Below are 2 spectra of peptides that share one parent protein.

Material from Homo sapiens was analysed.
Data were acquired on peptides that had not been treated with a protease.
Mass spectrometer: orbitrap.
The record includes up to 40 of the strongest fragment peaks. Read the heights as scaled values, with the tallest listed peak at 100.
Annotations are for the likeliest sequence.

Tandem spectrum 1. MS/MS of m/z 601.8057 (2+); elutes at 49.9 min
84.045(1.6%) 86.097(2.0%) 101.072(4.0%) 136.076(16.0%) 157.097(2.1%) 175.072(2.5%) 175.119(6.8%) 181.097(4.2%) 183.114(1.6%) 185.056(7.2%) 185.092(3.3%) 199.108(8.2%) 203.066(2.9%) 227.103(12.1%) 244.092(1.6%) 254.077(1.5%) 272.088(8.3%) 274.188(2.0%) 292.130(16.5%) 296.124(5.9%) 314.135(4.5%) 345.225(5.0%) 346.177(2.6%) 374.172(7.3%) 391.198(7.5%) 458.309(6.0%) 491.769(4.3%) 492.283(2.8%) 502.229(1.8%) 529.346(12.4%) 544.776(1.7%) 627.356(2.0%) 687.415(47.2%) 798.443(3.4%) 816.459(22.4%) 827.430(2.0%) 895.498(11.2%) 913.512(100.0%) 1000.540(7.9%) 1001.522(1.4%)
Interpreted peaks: {"175.119": "y1 +R", "274.188": "y2 +V", "345.225": "y3 +A", "458.309": "y4 +L", "529.346": "y5 +A", "687.415": "y7 +SA", "816.459": "y8 +E", "913.512": "y9 +P", "1000.540": "y10 +S", "203.066": "b2 +DS", "798.443": "y8-H2O", "895.498": "y9-H2O", "491.769": "y10-H2O^2+", "185.056": "b2-H2O", "272.088": "b3-H2O", "175.072": "a2", "157.097": "SP-CO internal", "185.092": "SP internal", "199.108": "PE-CO internal", "227.103": "PE internal", "296.124": "SPE-H2O internal", "314.135": "SPE internal", "84.045": "immonium E-H2O", "86.097": "immonium L/I"}
Interpretation: DSSPESAALAVR, confident

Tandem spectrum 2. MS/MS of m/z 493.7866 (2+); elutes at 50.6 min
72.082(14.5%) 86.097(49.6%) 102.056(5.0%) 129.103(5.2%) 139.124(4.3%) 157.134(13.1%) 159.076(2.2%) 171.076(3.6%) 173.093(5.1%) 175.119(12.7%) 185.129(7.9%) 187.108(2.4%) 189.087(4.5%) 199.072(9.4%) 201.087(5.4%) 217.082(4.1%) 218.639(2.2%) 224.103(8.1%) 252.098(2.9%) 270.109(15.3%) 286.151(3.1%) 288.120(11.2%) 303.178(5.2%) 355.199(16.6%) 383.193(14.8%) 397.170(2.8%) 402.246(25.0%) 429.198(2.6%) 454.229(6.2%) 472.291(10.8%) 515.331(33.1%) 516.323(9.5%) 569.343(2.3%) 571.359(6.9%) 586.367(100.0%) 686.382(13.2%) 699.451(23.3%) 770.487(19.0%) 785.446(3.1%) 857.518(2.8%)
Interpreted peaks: {"175.119": "y1 +R", "303.178": "y2 +Q", "402.246": "y3 +V", "515.331": "y4 +I", "586.367": "y5 +A", "699.451": "y6 +I", "770.487": "y7 +A", "857.518": "y8 +S", "217.082": "b2 +ES", "288.120": "b3 +A", "286.151": "y2-NH3", "569.343": "y5-NH3", "199.072": "b2-H2O", "270.109": "b3-H2O", "383.193": "b4-H2O", "454.229": "b5-H2O", "102.056": "a1", "189.087": "a2", "157.134": "AI-CO internal", "159.076": "SA internal", "185.129": "AI internal", "72.082": "immonium V", "86.097": "immonium L/I"}
Interpretation: ESAIAIVQR, confident

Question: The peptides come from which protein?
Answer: 1-acylglycerol-3-phosphate O-acyltransferase PNPLA3 (PNPLA3, Q9NST1).

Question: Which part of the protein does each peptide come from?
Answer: DSSPESAALAVR (284-295), ESAIAIVQR (363-371).

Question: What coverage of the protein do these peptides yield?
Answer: 21 of the 481 residues, or 4%.